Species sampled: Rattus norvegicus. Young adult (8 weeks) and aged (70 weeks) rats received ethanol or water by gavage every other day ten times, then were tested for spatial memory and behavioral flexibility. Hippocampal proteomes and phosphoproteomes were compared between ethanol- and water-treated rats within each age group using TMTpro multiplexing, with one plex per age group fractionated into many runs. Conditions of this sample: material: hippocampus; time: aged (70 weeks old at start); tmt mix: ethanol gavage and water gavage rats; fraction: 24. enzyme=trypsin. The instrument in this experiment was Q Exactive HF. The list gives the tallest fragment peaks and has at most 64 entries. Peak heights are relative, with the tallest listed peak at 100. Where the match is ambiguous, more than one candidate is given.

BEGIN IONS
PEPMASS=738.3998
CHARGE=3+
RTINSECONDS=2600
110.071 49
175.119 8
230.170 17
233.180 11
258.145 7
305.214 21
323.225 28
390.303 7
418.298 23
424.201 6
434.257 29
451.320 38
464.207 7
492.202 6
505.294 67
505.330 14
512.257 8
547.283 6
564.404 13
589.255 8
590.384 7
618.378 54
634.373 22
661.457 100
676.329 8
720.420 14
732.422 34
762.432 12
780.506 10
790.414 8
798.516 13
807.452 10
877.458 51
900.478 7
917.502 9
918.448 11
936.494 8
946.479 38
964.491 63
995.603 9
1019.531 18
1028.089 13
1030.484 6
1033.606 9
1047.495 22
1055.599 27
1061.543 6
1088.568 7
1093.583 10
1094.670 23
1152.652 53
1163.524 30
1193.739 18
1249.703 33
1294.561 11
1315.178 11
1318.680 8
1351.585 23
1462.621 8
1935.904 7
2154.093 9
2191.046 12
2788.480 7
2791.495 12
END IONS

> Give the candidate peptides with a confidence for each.
[TMTpro]-LSEQDSPPPC[Carbamidomethyl]HPLK[TMTpro]
Conf.: almost certain

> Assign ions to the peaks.
451.320 [y1] | 564.404 [y2] | 661.457 [y3] | 798.516 [y4] | 1055.599 [y6] | 1152.652 [y7] | 1249.703 [y8] | 790.414 [y11²⁺] | 418.298 [b1] | 505.330 [b2] | 634.373 [b3] | 762.432 [b4] | 877.458 [b5] | 964.491 [b6] | 1061.543 [b7] | 780.506 [y4-H2O] | 946.479 [b6-H2O] | 390.303 [a1] | 936.494 [a6] | 492.202 [int(PPC[Carbamidomethyl]H)] | 589.255 [int(PPPC[Carbamidomethyl]H)] | 110.071 [imm. H] | 305.214 [whole tag]

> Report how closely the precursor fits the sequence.
-1.4 ppm, based on a calculated m/z of 738.4009.